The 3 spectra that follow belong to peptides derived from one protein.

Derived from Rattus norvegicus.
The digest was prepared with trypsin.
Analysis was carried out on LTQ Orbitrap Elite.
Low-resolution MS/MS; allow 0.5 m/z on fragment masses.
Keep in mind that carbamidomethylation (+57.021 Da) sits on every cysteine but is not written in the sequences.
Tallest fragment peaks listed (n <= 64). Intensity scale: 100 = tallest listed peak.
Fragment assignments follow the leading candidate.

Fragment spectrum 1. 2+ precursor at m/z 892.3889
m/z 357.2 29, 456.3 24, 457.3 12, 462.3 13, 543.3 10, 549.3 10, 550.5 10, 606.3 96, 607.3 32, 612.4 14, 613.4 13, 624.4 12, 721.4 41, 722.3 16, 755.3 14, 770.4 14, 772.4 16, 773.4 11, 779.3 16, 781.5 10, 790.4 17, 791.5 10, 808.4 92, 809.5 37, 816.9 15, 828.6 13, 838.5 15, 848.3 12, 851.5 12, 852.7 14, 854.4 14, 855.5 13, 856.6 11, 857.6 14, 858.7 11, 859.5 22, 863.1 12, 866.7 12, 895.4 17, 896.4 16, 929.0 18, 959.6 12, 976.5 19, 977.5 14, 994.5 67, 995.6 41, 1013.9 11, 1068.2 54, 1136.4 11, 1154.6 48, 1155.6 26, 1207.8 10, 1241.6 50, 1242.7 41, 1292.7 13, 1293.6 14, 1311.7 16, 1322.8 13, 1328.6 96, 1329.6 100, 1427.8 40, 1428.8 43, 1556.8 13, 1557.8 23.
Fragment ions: y4 = 462.3, y5 +S = 549.3, y6 +G = 606.3, y7 +D = 721.4, y8 +S = 808.4, y9 +S = 895.4, y10 +V = 994.5, y11 +C = 1154.6, y12 +S = 1241.6, y13 +S = 1328.6, y14 +V = 1427.8, y15 +E = 1556.8, b3 +NLE = 357.2, b4 +V = 456.3, b5 +S = 543.3, b7 +SC = 790.4, b9 +VS = 976.5, b7-H2O = 772.4, b9-NH3 = 959.6, b6-H2O or y12-H2O(2+) = 612.4, y6+i = 607.3, y7+i = 722.3, b7+i = 791.5, y8+i = 809.5, y10+i = 995.6, y11+i = 1155.6, y12+i = 1242.7, y13+i = 1329.6, y14+i = 1428.8
Candidate: NLEVSSCVSSDGSSEAR - secure, 99%

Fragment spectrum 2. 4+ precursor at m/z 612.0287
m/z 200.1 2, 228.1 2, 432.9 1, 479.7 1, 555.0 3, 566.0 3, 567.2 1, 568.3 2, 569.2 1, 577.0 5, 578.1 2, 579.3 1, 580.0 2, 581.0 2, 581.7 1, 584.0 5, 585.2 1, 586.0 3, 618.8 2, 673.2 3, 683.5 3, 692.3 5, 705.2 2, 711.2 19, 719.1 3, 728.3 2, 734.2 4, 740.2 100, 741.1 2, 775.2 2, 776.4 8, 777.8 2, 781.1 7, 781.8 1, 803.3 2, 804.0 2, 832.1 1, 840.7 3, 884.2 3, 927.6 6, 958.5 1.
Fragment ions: y10(2+) = 683.5, y11(2+) +A = 719.1, y12(2+) +D = 776.4, y13(2+) +Q = 840.7, y14(2+) +S = 884.2, y15(2+) +S = 927.6, y16(3+) +Y = 673.2, y17(3+) +G = 692.3, y18(3+) +G = 711.2, y19(3+) +S = 740.2, b2 +NL = 228.1, a2 = 200.1
Candidate: NLSGGYSSQDAEEQDREFEKR - secure, 99%

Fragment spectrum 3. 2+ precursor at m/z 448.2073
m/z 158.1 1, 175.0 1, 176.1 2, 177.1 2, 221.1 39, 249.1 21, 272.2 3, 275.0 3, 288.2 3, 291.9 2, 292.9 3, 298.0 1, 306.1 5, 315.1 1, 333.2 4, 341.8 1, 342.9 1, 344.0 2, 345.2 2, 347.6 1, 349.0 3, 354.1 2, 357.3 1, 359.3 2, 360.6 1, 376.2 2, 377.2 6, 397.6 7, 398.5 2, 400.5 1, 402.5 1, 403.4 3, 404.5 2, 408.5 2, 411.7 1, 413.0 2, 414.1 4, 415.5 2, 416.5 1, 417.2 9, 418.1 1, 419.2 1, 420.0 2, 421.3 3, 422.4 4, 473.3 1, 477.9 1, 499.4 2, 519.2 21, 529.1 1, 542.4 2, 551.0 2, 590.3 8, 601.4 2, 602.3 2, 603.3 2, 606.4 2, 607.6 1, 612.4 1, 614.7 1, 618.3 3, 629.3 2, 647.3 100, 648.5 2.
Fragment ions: y2 +PR = 272.2, y4 +SC = 519.2, y5 +A = 590.3, y6 +G = 647.3, b2 +TF = 249.1, b3 +G = 306.1, b4 +A = 377.2, y3-H2O = 414.1, y6-H2O = 629.3, b3-H2O = 288.2, a2 = 221.1, y6+i = 648.5
Candidate: TFGASCPR - secure, 99%

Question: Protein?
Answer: Tankyrase 1 binding protein 1 (Tnks1bp1, D3ZF26).